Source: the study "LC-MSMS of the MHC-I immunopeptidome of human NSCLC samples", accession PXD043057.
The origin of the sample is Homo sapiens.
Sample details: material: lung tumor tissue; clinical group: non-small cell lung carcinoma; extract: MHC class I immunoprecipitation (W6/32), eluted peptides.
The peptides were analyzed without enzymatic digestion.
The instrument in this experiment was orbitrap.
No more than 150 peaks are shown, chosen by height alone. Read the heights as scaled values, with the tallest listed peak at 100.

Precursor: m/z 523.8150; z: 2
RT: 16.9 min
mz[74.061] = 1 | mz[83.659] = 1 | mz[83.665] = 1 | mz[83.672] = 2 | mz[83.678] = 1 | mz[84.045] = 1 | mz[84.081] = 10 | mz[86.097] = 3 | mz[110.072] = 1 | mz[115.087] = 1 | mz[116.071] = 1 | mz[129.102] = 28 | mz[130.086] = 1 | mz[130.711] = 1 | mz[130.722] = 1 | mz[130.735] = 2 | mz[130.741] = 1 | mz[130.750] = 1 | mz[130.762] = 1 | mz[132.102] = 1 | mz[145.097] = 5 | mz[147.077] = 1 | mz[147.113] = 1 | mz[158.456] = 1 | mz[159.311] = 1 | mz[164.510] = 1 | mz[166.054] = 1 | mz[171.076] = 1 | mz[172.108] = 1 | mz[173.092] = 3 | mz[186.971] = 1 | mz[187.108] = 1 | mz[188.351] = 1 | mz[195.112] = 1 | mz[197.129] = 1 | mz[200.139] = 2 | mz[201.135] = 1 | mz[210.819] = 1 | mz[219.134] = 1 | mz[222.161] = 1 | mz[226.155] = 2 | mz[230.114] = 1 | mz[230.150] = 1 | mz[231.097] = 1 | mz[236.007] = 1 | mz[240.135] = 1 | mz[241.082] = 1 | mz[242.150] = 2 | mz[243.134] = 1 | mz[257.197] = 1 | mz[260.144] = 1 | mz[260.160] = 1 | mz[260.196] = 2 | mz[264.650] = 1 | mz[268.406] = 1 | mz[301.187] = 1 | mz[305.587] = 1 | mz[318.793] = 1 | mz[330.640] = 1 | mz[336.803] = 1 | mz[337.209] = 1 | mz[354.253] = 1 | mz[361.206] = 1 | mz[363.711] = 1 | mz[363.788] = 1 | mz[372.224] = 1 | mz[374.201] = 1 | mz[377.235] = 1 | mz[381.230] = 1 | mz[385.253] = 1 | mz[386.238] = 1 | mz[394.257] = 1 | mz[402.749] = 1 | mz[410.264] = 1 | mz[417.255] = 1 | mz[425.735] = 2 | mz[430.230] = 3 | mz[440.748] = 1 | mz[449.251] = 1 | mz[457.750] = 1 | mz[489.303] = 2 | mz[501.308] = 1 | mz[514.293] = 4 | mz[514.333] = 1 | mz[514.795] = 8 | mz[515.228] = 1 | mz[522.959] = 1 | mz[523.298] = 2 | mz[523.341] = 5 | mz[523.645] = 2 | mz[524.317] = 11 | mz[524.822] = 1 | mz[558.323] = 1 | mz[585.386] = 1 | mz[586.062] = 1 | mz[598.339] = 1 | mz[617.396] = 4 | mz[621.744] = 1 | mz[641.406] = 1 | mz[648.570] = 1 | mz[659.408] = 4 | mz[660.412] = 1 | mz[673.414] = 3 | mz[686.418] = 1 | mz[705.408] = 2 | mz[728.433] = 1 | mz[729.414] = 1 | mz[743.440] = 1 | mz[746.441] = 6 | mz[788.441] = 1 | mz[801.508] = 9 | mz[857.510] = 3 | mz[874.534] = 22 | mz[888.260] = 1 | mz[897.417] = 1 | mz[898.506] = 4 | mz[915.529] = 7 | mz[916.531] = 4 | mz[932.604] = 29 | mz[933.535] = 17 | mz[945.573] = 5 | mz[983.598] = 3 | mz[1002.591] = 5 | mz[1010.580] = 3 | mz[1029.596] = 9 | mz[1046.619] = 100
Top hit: TAKEKKTQL
Estimated confidence: very high
Elemental formula: C45H83N13O15
Matched intensity: 49%
Observed mass: 1045.615 Da
Annotation: 132.102 = y1, 260.160 = y2, 361.206 = y3, 489.303 = y4, 617.396 = y5, 746.441 = y6, 874.534 = y7, 945.573 = y8, 173.092 = b2, 301.187 = b3, 430.230 = b4, 558.323 = b5, 686.418 = b6, 915.529 = b8, 242.150 = y2-18, 243.134 = y2-17, 728.433 = y6-18, 729.414 = y6-17, 857.510 = y7-17, 898.506 = b8-17, 74.061 = a1, 145.097 = a2, 1046.619 = precursor, 386.238 = internal-KEK, 514.333 = internal-KEKK, 84.045 = imm. E-18, 84.081 = imm. K-17, 86.097 = imm. L/I, 916.531 = b8 M+1